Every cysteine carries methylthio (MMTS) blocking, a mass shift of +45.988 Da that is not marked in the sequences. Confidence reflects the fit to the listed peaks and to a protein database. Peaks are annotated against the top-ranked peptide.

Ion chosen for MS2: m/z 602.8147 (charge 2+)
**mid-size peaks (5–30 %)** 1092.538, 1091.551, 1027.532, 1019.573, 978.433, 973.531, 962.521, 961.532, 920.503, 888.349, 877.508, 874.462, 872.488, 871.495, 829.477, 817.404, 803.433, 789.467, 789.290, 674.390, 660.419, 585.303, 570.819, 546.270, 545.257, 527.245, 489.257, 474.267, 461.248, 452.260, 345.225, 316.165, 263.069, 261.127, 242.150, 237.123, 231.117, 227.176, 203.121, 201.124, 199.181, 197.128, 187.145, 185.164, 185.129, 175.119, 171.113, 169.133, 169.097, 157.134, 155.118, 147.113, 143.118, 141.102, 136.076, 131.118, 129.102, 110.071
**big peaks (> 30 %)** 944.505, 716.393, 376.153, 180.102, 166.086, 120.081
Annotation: 175.119 (y1 +R) | 345.225 (y3 +GL) | 474.267 (y4 +E) | 716.393 (y6 +LE) | 829.477 (y7 +L) | 944.505 (y8 +D) | 546.270 (y9²⁺ +M(+15.99)) | 261.127 (b2 +LM(+15.99)) | 376.153 (b3 +D) | 585.303 (y5-H2O) | 197.128 (b2-CH4SO) | 570.819 (prec-CH4SO²⁺)
Top candidate: LM(+15.99)DLLEEGLR (confidence 0.99)
Modifications: oxidation on M2
Molecular formula: C51H89N13O18S
Intensity explained: 31%
Backbone bonds with an ion: 7 of 9
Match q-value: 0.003
From protein: Arginine--tRNA ligase, cytoplasmic (Rars1, P40329)
Protein positions: 462-471
Order taken from the database: L5-E6, G8-L9

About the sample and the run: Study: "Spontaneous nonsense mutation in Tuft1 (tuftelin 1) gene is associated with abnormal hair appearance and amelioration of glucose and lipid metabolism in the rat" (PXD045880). Organism(s): Rattus norvegicus. Sample conditions: strain: BXH6 recombinant inbred; material: liver; genotype: Tuft1 nonsense mutant. Enzymatic digestion was performed using trypsin. The fragmentation method was HCD, and the measurements were made on Orbitrap Exploris 480.